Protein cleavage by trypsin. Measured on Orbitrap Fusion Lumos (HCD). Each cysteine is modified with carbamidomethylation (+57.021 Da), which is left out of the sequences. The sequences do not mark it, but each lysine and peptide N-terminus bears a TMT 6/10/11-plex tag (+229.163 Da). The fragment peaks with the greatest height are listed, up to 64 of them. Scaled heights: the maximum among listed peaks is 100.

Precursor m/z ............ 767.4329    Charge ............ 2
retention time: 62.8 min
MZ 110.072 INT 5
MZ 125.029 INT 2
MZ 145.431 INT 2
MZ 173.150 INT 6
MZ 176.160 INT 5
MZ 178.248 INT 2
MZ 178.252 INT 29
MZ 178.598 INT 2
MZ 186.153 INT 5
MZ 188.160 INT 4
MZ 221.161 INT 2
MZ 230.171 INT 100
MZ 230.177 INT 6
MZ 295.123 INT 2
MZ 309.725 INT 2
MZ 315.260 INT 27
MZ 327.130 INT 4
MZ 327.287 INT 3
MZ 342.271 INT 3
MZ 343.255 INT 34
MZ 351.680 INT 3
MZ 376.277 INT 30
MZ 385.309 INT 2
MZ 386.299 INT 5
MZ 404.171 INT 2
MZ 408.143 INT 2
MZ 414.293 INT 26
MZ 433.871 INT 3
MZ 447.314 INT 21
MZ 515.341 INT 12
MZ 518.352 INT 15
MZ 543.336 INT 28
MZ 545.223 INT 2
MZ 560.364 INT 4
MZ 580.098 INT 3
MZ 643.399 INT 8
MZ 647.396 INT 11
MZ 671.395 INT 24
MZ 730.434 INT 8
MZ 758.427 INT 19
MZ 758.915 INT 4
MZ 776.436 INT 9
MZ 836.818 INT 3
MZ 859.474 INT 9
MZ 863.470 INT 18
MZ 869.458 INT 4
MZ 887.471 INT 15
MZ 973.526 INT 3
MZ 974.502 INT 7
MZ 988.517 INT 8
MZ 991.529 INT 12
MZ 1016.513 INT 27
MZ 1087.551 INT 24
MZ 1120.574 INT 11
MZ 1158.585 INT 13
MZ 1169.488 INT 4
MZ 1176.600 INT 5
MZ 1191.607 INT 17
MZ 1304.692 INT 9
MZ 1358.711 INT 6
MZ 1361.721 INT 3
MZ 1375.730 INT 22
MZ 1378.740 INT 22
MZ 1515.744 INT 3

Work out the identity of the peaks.
y1 +K = 376.277, y2 +A = 447.314, y3 +A = 518.352, y4 +E = 647.396, y5 +Q(deam) = 776.436, y6 +S = 863.470, y7 +Q = 991.529, y8 +E = 1120.574, y9 +A = 1191.607, b1 +L = 343.255, b2 +A = 414.293, b3 +E = 543.336, b4 +Q = 671.395, b5 +S = 758.427, b6 +Q(deam) = 887.471, b7 +E = 1016.513, b8 +A = 1087.551, b9 +A = 1158.585, y7-H2O = 973.526, y7-NH3 = 974.502, b6-H2O = 869.458, a1 = 315.260, a2 = 386.299, a3 = 515.341, a4 = 643.399, a5 = 730.434, a6 = 859.474, a7 = 988.517, p-NH3(2+) = 758.915, tag ion = 230.171

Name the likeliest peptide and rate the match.
LAEQSQ(deam)EAAK - confident

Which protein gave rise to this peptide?
Methyl-accepting chemotaxis sensory transducer (Dhaf_1373, B8G2B1), residues 432 to 441 (other genes whose proteins hold it: 1).

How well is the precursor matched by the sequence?
With a calculated m/z of 767.4299, the error comes to +4.0 ppm.

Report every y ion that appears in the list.
y1, y2, y3, y4, y5, y6, y7, y8 and y9.

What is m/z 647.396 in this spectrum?
The ion observed at m/z 647.396 is y4. It represents the last 4 residues (EAAK), charge 1+.